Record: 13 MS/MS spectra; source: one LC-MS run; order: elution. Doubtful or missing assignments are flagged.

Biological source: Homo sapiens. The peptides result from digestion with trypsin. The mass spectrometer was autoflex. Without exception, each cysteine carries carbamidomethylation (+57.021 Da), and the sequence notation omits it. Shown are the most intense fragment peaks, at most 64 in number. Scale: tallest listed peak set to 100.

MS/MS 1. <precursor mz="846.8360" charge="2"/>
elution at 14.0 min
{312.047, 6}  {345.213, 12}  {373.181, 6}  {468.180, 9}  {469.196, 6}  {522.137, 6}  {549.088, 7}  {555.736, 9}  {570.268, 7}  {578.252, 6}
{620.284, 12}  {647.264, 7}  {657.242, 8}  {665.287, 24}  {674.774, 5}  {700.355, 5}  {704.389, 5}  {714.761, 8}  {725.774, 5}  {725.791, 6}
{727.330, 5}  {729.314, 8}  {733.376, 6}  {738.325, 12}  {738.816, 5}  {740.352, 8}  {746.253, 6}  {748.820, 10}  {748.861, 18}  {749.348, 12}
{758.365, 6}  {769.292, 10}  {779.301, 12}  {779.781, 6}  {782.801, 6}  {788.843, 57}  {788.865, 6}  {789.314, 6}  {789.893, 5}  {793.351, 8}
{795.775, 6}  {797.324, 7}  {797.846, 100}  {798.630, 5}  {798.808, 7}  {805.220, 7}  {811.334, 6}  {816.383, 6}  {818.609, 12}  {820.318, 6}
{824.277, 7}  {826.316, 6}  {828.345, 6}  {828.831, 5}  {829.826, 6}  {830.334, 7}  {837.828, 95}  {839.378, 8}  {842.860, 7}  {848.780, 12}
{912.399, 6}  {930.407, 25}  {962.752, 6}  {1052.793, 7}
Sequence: EIEHSS(+79.97)PPSHS(+79.97)PKT
Reliability: 0.55
Alternative assignments: EIEHS(+79.97)SPPSHS(+79.97)PKT (0.20); EIEHSS(+79.97)PPS(+79.97)HSPKT (0.10); other (0.15)
Neutral mass: 1691.657 Da
Interpreted peaks for the first candidate: 345.213 (y(3)); 578.252 (b(5)-H2O); 665.287 (b(6)-H3PO4); 725.774 (y(12)++); 738.325 (b(13)-H3PO4++); 797.846 (parent-H3PO4++); 837.828 (parent-H2O++); 912.399 (y(8)-H2O); 930.407 (y(8))

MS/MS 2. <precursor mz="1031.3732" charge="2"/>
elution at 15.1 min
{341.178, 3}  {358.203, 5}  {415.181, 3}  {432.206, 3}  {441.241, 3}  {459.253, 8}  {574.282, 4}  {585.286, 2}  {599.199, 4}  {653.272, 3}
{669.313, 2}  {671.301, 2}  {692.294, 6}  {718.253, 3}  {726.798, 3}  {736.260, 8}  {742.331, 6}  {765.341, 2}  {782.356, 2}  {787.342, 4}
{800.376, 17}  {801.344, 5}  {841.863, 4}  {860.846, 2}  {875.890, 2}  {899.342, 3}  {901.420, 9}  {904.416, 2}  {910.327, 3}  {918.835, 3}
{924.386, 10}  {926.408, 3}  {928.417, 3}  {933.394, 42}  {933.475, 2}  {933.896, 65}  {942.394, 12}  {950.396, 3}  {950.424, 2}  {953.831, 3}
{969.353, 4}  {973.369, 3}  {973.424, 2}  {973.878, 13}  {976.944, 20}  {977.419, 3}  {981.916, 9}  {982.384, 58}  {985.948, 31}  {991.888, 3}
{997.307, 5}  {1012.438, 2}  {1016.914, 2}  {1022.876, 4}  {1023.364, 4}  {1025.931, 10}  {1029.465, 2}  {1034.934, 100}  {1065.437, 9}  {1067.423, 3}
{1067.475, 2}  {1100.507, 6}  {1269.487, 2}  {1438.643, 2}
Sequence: RHQYSDYDYHS(+79.97)S(+79.97)SEK
Reliability: 0.30
Alternative assignments: RHQYSDYDYHS(+79.97)SS(+79.97)EK (0.25); RHQYSDYDYHSS(+79.97)S(+79.97)EK (0.25); RHQYSDYDY(+79.97)HSS(+79.97)SEK (0.10)
Neutral mass: 2060.732 Da
Interpreted peaks for the first candidate: 432.206 (y(4)-H3PO4); 585.286 (b(4)); 599.199 (y(5)-H3PO4); 736.260 (y(6)-H3PO4); 787.342 (b(6)); 899.342 (y(7)-H3PO4); 933.394 (b(7)-NH3); 950.424 (b(7)); 982.384 (parent-H3PO4++); 997.307 (y(7)); 1022.876 (parent-NH3++); 1065.437 (b(8))

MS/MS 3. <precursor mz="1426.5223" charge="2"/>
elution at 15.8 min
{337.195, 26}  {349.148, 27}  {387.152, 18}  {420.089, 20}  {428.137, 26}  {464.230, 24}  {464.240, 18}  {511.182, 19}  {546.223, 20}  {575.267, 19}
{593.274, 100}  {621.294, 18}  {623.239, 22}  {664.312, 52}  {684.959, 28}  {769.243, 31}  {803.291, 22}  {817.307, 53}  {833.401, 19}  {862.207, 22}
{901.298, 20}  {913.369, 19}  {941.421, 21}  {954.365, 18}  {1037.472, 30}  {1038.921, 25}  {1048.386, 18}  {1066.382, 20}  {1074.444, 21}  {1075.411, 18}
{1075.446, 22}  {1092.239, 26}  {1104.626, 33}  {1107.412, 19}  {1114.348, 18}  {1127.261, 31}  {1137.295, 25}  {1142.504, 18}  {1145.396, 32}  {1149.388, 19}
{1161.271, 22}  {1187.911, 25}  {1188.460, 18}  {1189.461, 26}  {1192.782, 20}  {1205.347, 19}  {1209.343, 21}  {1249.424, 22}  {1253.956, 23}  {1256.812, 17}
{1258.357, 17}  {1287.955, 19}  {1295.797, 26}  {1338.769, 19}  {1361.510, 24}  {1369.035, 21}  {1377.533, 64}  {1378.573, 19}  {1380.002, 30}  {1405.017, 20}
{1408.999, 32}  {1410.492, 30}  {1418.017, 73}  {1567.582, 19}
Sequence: NYAESDHS(+79.97)EDEDNDNNSATAEESTK
Reliability: 0.70
Alternative assignments: NYAESDHSEDEDNDNNS(+79.97)ATAEESTK (0.15); other (0.15)
Neutral mass: 2851.030 Da
Interpreted peaks for the first candidate: 349.148 (b(3)); 420.089 (int(DHS(+79.97))); 464.230 (y(4)); 575.267 (y(5)-H2O); 593.274 (y(5)); 664.312 (y(6)); 817.307 (b(7)); 1037.472 (y(10)); 1187.911 (y(21)++); 1253.956 (b(23)-H3PO4++); 1287.955 (y(23)++); 1377.533 (parent-H3PO4++)

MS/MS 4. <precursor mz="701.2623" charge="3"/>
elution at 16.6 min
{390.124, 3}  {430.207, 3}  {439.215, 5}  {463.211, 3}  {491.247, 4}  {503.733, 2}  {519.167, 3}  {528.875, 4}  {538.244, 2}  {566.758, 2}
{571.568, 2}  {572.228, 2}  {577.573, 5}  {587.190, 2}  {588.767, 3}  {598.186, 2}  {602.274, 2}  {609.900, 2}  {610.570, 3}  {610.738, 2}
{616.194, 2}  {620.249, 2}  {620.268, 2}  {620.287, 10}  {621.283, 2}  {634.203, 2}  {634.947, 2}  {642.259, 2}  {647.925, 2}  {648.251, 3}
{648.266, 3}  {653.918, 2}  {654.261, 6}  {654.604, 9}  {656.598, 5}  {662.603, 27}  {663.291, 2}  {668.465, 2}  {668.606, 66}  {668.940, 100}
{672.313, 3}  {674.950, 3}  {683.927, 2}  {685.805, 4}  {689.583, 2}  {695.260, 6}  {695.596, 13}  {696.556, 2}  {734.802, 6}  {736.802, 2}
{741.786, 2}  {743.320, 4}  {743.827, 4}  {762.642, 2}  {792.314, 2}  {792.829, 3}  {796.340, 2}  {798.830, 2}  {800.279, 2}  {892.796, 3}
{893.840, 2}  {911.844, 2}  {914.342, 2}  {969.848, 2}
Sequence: (-17.03)-QYDEDGHTS(+79.97)EEKEGDATK
Reliability: 0.85
Alternative assignments: (-17.03)-QYDEDGHT(+79.97)SEEKEGDATK (0.15)
PTMs: cyclisation to pyroglutamate on the N-terminus and phosphorylation on S9 | Chemical formula: C82H121N22O41P | Precursor error: -7.0 ppm | Bonds covered: 8 of 17 | Neutral mass: 2100.765 Da
Interpreted peaks for the first candidate: 390.124 (b(3)); 430.207 (y(8)-H2O++); 439.215 (y(8)++); 491.247 (y(5)); 503.733 (y(9)++); 519.167 (b(4)); 538.244 (y(10)-H3PO4++); 588.767 (y(11)-H3PO4++); 602.274 (y(6)-H2O); 609.900 (y(16)+++); 616.194 (b(5)-H2O); 620.287 (y(6)); 634.203 (b(5)); 668.606 (parent-H3PO4+++); 668.940 (parent-H3PO4+++ M+1); 685.805 (y(13)-H3PO4++); 695.260 (parent-H2O+++); 695.596 (parent-NH3+++); 734.802 (y(13)++); 743.320 (y(14)-H3PO4++); 743.827 (y(14)-H3PO4++ M+1); 792.314 (y(14)++); 914.342 (y(16)++); 969.848 (b(17)-NH3++)

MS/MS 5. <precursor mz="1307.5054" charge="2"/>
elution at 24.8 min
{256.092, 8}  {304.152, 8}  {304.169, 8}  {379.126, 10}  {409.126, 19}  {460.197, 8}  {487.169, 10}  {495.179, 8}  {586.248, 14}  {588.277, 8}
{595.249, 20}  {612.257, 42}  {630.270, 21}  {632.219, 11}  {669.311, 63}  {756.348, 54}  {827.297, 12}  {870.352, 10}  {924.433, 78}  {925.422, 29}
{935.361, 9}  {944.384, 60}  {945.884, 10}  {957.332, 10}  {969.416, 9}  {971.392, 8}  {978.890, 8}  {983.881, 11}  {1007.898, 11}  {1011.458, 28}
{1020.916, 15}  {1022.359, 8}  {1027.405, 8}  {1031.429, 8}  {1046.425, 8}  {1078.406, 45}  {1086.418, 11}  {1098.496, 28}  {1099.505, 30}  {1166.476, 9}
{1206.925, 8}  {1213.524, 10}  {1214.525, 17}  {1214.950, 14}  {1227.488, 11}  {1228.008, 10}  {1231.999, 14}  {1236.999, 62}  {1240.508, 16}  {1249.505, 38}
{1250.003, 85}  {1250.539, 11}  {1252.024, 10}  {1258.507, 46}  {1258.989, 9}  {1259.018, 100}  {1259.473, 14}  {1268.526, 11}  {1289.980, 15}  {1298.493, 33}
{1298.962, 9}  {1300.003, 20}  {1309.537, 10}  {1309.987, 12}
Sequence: VSTGDTSPCGT(+79.97)EEDSSPASPMHER
Reliability: 0.35
Alternative assignments: VSTGDTS(+79.97)PCGTEEDSSPASPMHER (0.30); VSTGDT(+79.97)SPCGTEEDSSPASPMHER (0.15); other (0.20)
Neutral mass: 2612.996 Da
Interpreted peaks for the first candidate: 460.197 (b(5)); 630.270 (b(7)-H2O); 669.311 (y(5)); 756.348 (y(6)); 924.433 (y(8)); 935.361 (y(16)++); 944.384 (b(10)-H2O); 983.881 (y(17)++); 1011.458 (y(9)); 1027.405 (y(18)++); 1086.418 (y(20)-H3PO4++); 1098.496 (y(10)); 1099.505 (y(10) M+1); 1213.524 (y(11)); 1258.507 (parent-H3PO4++); 1259.018 (parent-H3PO4++ M+1); 1298.493 (parent-H2O++)

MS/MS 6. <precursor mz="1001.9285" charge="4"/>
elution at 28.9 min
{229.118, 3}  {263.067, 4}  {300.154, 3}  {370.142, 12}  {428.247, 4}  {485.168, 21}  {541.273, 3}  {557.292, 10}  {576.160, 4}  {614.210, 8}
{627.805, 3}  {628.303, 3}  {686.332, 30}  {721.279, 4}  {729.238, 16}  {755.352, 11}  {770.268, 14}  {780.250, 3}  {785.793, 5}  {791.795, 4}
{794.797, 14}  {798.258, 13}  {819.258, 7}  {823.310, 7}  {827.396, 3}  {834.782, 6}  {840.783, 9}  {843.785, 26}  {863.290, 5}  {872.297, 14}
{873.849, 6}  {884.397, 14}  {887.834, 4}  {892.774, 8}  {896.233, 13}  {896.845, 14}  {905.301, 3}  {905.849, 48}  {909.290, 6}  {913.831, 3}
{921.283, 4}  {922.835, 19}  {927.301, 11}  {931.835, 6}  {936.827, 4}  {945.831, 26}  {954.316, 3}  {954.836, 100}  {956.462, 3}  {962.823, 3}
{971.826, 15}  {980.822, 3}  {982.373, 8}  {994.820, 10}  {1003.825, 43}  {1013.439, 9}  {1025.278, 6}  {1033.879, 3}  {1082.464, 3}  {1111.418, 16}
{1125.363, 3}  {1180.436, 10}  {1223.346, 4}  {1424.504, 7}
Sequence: AAAGAQASQAQLGEAAGPASETPAGTES(+79.97)PHSSAS(+79.97)PCQEHK
Reliability: 0.20
Alternative assignments: AAAGAQASQAQLGEAAGPASET(+79.97)PAGTESPHSSAS(+79.97)PCQEHK (0.05); other (0.75)
Neutral mass: 4003.685 Da
Interpreted peaks for the first candidate: 541.273 (b(7)); 628.303 (b(8)); 827.396 (b(10)); 1033.879 (y(18)++)

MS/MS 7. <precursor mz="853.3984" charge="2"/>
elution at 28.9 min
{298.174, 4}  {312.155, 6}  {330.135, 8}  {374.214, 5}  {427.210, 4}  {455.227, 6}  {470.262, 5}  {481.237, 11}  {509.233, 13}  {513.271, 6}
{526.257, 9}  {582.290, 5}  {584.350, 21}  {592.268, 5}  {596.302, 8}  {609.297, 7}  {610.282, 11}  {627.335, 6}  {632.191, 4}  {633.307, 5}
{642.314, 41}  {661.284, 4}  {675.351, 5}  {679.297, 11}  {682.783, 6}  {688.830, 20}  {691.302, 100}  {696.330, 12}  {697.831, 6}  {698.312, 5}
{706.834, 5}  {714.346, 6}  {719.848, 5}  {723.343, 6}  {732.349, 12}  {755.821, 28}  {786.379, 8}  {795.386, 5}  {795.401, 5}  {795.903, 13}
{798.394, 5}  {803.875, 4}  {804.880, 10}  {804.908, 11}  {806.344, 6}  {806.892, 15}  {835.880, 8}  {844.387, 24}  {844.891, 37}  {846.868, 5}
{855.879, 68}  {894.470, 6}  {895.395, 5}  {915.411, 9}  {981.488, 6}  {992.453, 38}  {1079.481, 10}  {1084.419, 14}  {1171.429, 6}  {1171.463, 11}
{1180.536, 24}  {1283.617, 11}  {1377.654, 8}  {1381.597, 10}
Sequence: QNSPVTSPGSS(+79.97)PLAQR
Reliability: 0.90
Alternative assignments: QNSPVTSPGS(+79.97)SPLAQR (0.10)
PTMs: phosphorylation on S11 | Chemical formula: C67H113N22O28P | Precursor error: -0.6 ppm | Bonds covered: 8 of 15 | Neutral mass: 1704.782 Da
Interpreted peaks for the first candidate: 298.174 (int(PVT)); 330.135 (b(3)); 374.214 (y(3)); 509.233 (b(5)-NH3); 526.257 (b(5)); 584.350 (y(5)); 609.297 (b(6)-H2O); 610.282 (b(6)-NH3); 688.830 (y(13)++); 696.330 (b(7)-H2O); 714.346 (b(7)); 723.343 (y(14)-H2O++); 732.349 (y(14)++); 844.387 (parent-H2O++); 844.891 (parent-NH3++); 894.470 (y(9)-H3PO4); 895.395 (y(8)); 992.453 (y(9)); 1079.481 (y(10)); 1180.536 (y(11))

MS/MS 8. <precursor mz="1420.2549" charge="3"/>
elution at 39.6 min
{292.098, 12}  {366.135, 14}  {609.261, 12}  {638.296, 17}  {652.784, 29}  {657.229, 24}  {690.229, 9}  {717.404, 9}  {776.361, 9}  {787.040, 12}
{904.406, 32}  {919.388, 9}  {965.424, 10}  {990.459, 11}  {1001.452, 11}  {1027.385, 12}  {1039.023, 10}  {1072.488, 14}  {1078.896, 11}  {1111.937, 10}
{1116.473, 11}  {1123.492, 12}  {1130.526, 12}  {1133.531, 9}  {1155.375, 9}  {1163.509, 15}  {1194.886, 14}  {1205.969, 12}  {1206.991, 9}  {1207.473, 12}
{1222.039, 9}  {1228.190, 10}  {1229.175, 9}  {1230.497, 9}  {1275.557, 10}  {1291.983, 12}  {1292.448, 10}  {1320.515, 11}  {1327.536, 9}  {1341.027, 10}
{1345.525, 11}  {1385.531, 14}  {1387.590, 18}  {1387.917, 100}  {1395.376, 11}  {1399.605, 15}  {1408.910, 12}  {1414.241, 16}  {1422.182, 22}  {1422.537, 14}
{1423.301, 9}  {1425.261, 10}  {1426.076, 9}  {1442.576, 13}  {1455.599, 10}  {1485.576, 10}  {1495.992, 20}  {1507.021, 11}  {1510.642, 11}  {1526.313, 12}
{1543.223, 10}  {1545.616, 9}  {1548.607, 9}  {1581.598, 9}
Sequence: (-17.03)-QPQENTTHVEEVTEAGDSEGEQSY(+79.97)FVSTPDEHPGGHDR
Reliability: 0.40
Alternative assignments: (-17.03)-QPQENTTHVEEVTEAGDSEGEQS(+79.97)YFVSTPDEHPGGHDR (0.20); (-17.03)-QPQENTTHVEEVTEAGDS(+79.97)EGEQSYFVSTPDEHPGGHDR (0.15); (-17.03)-QPQENTTHVEEVTEAGDSEGEQSYFVS(+79.97)TPDEHPGGHDR (0.05); other (0.20)
Neutral mass: 4257.743 Da
Interpreted peaks for the first candidate: 609.261 (y(11)++); 638.296 (y(6)); 652.784 (y(12)++); 904.406 (y(8)); 919.388 (b(8)); 1116.473 (y(10)); 1205.969 (y(21)++); 1291.983 (y(23)++); 1327.536 (y(24)++); 1387.590 (parent-H3PO4+++); 1414.241 (parent-H2O+++); 1442.576 (y(26)++)

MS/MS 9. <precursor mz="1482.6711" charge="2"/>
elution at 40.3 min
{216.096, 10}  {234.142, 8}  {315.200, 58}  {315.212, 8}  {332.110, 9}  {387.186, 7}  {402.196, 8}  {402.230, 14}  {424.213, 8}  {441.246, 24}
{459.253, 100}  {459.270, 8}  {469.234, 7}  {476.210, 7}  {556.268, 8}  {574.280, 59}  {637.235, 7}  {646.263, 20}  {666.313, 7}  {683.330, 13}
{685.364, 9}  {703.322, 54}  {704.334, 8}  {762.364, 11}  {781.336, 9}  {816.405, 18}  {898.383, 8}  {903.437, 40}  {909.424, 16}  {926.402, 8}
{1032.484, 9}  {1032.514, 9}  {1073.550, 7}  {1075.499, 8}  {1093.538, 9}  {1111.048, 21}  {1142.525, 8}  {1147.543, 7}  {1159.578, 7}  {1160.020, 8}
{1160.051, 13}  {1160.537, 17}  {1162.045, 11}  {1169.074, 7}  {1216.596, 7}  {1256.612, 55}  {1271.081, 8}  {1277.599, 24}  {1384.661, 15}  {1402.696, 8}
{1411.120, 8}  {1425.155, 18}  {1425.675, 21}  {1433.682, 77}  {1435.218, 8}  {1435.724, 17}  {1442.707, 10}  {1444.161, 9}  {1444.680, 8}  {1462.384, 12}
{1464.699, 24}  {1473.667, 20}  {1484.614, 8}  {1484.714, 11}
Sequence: SQVSEDGTLRS(+79.97)LEPEPQQSLEDGSPAK
Reliability: 0.90
Alternative assignments: SQVSEDGT(+79.97)LRSLEPEPQQSLEDGSPAK (0.10)
PTMs: phosphorylation on S11 | Chemical formula: C119H195N34O52P | Precursor error: -4.1 ppm | Bonds covered: 11 of 26 | Neutral mass: 2963.328 Da
Interpreted peaks for the first candidate: 216.096 (b(2)); 315.200 (y(3)); 387.186 (int(DGTL)); 402.196 (b(4)); 402.230 (y(4)); 441.246 (y(5)-H2O); 459.253 (y(5)); 556.268 (y(6)-H2O); 574.280 (y(6)); 646.263 (b(6)); 683.330 (int(PQQSLE)); 703.322 (y(7)); 781.336 (b(14)-H2O++); 816.405 (y(8)); 903.437 (y(9)); 1111.048 (y(21)-H3PO4++); 1256.612 (y(12)); 1384.661 (b(13)-H3PO4); 1433.682 (parent-H3PO4++); 1464.699 (y(14)-H2O); 1473.667 (parent-H2O++)

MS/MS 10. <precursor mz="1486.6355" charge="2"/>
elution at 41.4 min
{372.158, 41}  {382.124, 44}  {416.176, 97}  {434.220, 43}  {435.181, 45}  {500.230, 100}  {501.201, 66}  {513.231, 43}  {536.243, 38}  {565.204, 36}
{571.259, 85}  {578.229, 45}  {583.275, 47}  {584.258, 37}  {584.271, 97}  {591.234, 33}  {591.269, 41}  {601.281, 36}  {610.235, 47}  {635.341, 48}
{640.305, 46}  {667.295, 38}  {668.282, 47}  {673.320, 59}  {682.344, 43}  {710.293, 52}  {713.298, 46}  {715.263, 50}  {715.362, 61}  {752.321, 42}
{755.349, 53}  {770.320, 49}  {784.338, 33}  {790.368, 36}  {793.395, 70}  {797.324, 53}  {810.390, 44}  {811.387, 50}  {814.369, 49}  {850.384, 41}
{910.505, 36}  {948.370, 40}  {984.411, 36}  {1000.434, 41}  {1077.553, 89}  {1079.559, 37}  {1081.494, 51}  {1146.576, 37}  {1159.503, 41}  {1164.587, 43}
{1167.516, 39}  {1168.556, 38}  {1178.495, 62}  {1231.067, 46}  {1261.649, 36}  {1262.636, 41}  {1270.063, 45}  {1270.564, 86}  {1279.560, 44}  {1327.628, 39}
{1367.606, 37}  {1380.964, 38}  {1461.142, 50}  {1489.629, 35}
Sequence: NAETPAETPTTAEACS(+79.97)PSPAVQTFSEAK
Reliability: 0.80
Alternative assignments: other (0.20)
Neutral mass: 2971.256 Da
Interpreted peaks: 416.176 (b(4)); 434.220 (y(4)); 513.231 (b(5)); 584.271 (b(6)); 682.344 (y(6)); 713.298 (b(7)); 797.324 (b(8)-NH3); 810.390 (y(7)); 814.369 (b(8)); 1077.553 (y(10)); 1081.494 (y(21)-H3PO4++); 1146.576 (y(11)-H2O); 1164.587 (y(11)); 1167.516 (b(12)-NH3); 1261.649 (y(12)); 1270.063 (y(24)-H2O++); 1270.564 (y(24)-NH3++); 1367.606 (b(14)-NH3)

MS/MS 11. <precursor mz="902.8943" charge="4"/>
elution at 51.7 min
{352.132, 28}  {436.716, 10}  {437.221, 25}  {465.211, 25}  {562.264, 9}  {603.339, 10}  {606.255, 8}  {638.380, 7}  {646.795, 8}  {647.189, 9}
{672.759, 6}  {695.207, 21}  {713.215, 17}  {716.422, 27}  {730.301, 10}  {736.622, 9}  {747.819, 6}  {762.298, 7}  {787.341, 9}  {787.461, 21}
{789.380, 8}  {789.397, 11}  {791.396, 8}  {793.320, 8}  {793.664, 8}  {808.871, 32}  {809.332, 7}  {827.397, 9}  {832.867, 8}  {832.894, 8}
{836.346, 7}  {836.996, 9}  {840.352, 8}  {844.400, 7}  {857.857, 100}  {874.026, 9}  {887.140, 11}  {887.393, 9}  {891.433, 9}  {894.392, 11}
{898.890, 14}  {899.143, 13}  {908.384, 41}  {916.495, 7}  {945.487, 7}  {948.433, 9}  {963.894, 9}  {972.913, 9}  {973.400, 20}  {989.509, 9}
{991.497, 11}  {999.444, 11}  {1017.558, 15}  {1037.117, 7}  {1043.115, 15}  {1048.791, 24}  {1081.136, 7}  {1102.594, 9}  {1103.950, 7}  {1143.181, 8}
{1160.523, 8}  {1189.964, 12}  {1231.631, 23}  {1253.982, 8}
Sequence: MGYLPVQTVLEGDNM(+15.99)ETPASS(+79.97)PQLSHDDTHSR
Reliability: 0.45
Alternative assignments: MGYLPVQTVLEGDNM(+15.99)ETPASSPQLSHDDTHS(+79.97)R (0.15); MGYLPVQTVLEGDNM(+15.99)ETPAS(+79.97)SPQLSHDDTHSR (0.10); MGYLPVQTVLEGDNM(+15.99)ETPASSPQLSHDDT(+79.97)HSR (0.10); other (0.20)
Neutral mass: 3607.548 Da
Interpreted peaks for the first candidate: 352.132 (b(3)); 437.221 (a(4)); 465.211 (b(4)); 562.264 (b(5)); 646.795 (y(11)++); 730.301 (y(6)); 789.397 (b(7)); 793.320 (y(21)+++); 808.871 (y(15)-H3PO4++); 809.332 (y(14)++); 836.346 (y(22)+++); 857.857 (y(15)++); 874.026 (y(23)+++); 908.384 (y(16)++); 963.894 (y(17)-H2O++); 972.913 (y(17)++); 989.509 (b(9)); 1048.791 (y(28)+++); 1102.594 (b(10)); 1231.631 (b(11)); 1253.982 (y(22)++)

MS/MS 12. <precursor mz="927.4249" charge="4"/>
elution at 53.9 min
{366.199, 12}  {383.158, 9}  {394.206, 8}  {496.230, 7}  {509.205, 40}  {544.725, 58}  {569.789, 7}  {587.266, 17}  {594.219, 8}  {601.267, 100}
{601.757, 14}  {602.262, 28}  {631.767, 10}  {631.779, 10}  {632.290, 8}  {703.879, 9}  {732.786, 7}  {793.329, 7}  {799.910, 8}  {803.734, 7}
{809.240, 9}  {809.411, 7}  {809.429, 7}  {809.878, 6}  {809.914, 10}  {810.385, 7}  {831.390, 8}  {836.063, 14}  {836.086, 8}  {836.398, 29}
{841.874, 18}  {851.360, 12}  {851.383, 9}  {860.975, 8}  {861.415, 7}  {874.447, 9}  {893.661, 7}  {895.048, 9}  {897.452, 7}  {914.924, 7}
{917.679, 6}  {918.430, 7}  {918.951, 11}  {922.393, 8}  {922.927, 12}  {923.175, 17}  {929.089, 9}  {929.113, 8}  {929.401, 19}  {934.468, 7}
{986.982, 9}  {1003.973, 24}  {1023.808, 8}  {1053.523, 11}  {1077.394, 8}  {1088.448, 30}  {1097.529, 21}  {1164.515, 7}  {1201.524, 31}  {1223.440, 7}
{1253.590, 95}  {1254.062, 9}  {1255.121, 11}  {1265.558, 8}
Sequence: HNLFEDNM(+15.99)ALPSESVSSLTDLKPPTGSNQAS(+79.97)PAR
Reliability: 0.55
Alternative assignments: other (0.45)
Neutral mass: 3705.670 Da
Interpreted peaks: 509.205 (b(8)++); 544.725 (b(9)++); 587.266 (int(PSESVS)); 601.267 (b(10)++); 631.779 (y(12)++); 809.878 (y(15)++); 810.385 (y(15)++ M+1); 836.063 (y(24)+++); 836.398 (y(24)+++ M+1); 841.874 (b(15)-H2O++); 922.927 (parent-H2O++++); 923.175 (parent-NH3++++); 929.401 (b(17)-NH3++); 1003.973 (y(19)++); 1053.523 (y(20)++); 1088.448 (b(9)); 1201.524 (b(10)); 1253.590 (y(24)++)

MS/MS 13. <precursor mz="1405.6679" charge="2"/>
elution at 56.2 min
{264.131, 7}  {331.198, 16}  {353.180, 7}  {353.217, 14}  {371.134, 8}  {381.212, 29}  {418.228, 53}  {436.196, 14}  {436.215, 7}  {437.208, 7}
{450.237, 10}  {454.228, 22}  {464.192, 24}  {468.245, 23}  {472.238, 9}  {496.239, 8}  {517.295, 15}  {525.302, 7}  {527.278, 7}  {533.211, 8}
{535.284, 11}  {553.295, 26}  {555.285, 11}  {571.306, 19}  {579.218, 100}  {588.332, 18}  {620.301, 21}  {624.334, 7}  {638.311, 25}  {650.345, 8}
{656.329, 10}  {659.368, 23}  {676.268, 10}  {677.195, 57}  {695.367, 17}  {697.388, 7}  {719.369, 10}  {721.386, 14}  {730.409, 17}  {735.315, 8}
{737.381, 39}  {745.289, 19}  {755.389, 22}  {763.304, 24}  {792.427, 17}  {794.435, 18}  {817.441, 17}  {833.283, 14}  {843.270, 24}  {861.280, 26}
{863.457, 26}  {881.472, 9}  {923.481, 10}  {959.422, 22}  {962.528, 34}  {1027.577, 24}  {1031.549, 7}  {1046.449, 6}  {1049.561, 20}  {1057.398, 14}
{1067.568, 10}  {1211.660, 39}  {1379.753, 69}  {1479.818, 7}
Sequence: (-17.03)-QPS(+79.97)WDPSPVSSTVPAPSPLSAAAVSPSK
Reliability: 0.99
PTMs: cyclisation to pyroglutamate on the N-terminus and phosphorylation on S3 | Chemical formula: C122H189N30O44P | Precursor error: +0.0 ppm | Bonds covered: 13 of 27 | Neutral mass: 2809.321 Da
Interpreted peaks: 331.198 (y(3)); 353.180 (int(PAPS)); 381.212 (int(PSPV)); 418.228 (y(4)); 450.237 (int(PAPSP)); 464.192 (b(4)-H3PO4); 468.245 (int(PSPVS)); 472.238 (int(PVSST)); 517.295 (y(5)); 553.295 (int(PSPLSA)); 571.306 (y(6)-NH3); 579.218 (b(5)-H3PO4); 588.332 (y(6)); 659.368 (y(7)); 676.268 (b(6)-H3PO4); 677.195 (b(5)); 730.409 (y(8)); 763.304 (b(7)-H3PO4); 817.441 (y(9)); 833.283 (a(7)); 843.270 (b(7)-H2O); 861.280 (b(7)); 959.422 (b(9)-H3PO4); 1027.577 (y(11)); 1046.449 (b(10)-H3PO4); 1057.398 (b(9)); 1067.568 (y(23)++); 1211.660 (y(13)); 1379.753 (y(15))